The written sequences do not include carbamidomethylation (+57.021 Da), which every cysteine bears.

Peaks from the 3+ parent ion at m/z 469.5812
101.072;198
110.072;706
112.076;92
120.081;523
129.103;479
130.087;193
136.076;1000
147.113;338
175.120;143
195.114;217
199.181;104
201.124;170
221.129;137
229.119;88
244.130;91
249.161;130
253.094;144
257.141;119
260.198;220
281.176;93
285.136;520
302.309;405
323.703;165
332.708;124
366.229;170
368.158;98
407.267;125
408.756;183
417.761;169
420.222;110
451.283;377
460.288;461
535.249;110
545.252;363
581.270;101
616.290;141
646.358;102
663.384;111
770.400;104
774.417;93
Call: HFPYAQQQFLK 99%
Modified residues: none | Precursor mass error: +5.3 ppm | Explained intensity: 57% | Bonds covered: 7 of 10 | From protein: Nucleotide exchange factor SIL1 (SIL1, Q32KV6)
Fragment matches: 101.072 is Imm-Q | 110.072 is Imm-H | 120.081 is Imm-F | 129.103 is y1-H2O | 130.087 is y1-NH3 | 136.076 is Imm-Y | 147.113 is y1 | 257.141 is a2 | 260.198 is y2 | 285.136 is b2 | 407.267 is y3 | 545.252 is b4 | 616.290 is b5 | 646.358 is y5-NH3 | 663.384 is y5 | 774.417 is y6-NH3

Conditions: Biological source: Bos taurus. The sample: material: in vitro matured oocytes (pool of 200). Protein cleavage by trypsin. Data acquired on Q Exactive.